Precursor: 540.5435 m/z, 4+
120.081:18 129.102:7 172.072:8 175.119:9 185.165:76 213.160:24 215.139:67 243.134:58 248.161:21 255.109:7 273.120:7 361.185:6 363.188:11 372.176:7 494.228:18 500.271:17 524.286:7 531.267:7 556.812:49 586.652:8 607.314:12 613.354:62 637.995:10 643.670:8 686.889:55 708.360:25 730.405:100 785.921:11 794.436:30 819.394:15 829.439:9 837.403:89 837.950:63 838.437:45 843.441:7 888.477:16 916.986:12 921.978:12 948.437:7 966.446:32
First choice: LVNGTSQSFIIRPQKEGER (confidence 0.99)
Monoisotopic mass: 2158.1495 Da
Share of listed intensity explained: 56%
Bonds covered: 13 of 18
Protein: Focal adhesion kinase 1 (PTK2, Q05397)
Protein positions: 350-368
Observed mass: 2158.145 Da
Order not shown by the fragments: L1-V2, P13-E16, G17-E18
Annotation:
- 120.081: imm. F
- 172.072: internal NG
- 175.119: y1
- 185.165: a2
- 213.160: b2
- 255.109: internal NGT-H2O
- 273.120: internal NGT
- 361.185: y3
- 500.271: y8++
- 556.812: y9++
- 613.354: y10++
- 686.889: y11++
- 730.405: y12++
- 785.921: y13-NH3++
- 794.436: y13++
- 829.439: y14-NH3++
- 837.950: y14++
- 843.441: y7
- 888.477: y15++
- 916.986: y16++

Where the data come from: The specimen is from Homo sapiens. Proteolytic enzyme: trypsin. MS/MS fragmentation: HCD.